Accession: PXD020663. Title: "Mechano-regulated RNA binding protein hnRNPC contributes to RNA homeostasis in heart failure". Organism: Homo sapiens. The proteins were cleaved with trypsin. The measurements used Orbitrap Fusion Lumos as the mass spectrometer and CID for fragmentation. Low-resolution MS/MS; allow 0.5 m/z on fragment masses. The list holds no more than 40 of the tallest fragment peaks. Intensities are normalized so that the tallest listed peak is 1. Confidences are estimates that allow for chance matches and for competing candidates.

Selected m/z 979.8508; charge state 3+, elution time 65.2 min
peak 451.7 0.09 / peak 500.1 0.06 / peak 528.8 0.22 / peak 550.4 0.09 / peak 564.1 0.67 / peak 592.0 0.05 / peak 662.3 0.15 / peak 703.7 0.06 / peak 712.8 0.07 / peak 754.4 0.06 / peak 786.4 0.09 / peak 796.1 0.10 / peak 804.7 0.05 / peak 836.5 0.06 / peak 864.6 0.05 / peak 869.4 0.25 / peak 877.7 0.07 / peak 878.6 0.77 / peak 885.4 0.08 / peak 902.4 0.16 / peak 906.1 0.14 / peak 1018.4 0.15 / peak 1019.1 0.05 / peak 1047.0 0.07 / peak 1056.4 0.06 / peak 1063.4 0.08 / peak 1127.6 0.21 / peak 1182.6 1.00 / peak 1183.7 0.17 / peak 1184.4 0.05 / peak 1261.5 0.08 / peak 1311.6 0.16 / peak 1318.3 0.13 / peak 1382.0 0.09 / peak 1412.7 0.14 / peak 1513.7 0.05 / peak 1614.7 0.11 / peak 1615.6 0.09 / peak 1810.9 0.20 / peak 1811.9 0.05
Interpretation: [TMTpro]-AHNM[Oxidation]AGPGAPVTTTEPVTVQEILQR
Confidence: probable, 90%
Next best: [TMTpro]-AH[Oxidation]NMAGPGAPVTTTEPVTVQEILQR - outside chance, 5%
Elemental formula: C120[13C]7H210N34[15N]2O41S; Theoretical neutral mass: 2936.5350 Da; Intensity explained: 88%; Bond coverage: 14 of 24; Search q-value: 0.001; Source protein: Myosin-binding protein C, cardiac-type (MYBPC3, Q14896); Organism: Homo sapiens; Order not fixed by the main ion series: A1-A5, P10-V11, P16-V19, Q20-I22
Matched peaks (first sequence): [(451.7, "b6++"), (500.1, "b7++"), (528.8, "b8++"), (564.1, "b9++"), (592.0, "y10++"), (662.3, "b11++"), (703.7, "b12-H2O++"), (712.8, "b12++"), (754.4, "b13-H2O++"), (786.4, "y6"), (869.4, "b15-H2O++"), (878.6, "b15++"), (885.4, "y7 or b6-NH3"), (902.4, "b6"), (906.1, "y16++"), (1047.0, "y20++"), (1056.4, "b8"), (1127.6, "b9"), (1182.6, "y10"), (1183.7, "y10 M+1"), (1261.5, "b22++"), (1311.6, "y11"), (1318.3, "b23++"), (1382.0, "b24++"), (1412.7, "y12"), (1513.7, "y13"), (1614.7, "y14"), (1615.6, "y14 M+1"), (1810.9, "y16"), (1811.9, "y16 M+1")]